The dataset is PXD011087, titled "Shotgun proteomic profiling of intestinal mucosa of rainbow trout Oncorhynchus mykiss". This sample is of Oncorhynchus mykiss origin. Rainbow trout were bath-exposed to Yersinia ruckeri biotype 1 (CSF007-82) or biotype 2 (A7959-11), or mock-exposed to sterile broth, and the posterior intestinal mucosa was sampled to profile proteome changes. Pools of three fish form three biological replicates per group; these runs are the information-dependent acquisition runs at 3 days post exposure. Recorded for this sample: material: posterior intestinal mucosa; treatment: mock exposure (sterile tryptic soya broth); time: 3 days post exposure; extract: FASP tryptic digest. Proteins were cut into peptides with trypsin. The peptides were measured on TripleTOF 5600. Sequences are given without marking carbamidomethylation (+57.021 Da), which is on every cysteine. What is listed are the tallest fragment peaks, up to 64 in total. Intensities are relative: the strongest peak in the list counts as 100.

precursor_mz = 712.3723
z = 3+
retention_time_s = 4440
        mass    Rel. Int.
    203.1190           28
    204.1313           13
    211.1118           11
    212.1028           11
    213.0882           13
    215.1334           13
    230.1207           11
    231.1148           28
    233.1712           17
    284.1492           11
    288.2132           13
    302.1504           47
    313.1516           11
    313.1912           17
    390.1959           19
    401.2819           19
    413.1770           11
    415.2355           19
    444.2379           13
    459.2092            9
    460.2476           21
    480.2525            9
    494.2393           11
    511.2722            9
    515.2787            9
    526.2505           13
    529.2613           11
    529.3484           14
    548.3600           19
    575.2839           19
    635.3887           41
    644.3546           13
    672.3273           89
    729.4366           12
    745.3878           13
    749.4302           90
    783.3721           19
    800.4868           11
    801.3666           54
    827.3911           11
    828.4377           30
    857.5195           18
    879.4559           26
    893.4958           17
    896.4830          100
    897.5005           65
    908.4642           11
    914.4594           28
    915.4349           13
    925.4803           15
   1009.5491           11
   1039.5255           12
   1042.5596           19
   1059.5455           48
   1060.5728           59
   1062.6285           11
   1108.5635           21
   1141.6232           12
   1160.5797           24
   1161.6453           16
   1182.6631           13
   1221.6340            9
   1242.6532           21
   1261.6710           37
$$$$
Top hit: FLEVQYLTGGLIEPDVEGR (confidence 90%)
Modifications: none; Monoisotopic mass: 2134.0946 Da; Observed mass: 2134.095 Da
Fragment assignments:
ion	m/z
y6	672.3273
y7	801.3666
y8	914.4594
b10	1108.5635
y12	1242.6532
y4	460.2476
y5	575.2839
y7-H2O	783.3721
b3	390.1959
y9-H2O	1009.5491
b11	1221.6340
Likely also present: VMALQTTQTTYFNSFLLR (3+, m/z 712.04): b2 231.1148, b3 302.1504, y3 401.2819, b4 415.2355, y5 635.3887, b7 745.3878, y6 749.4302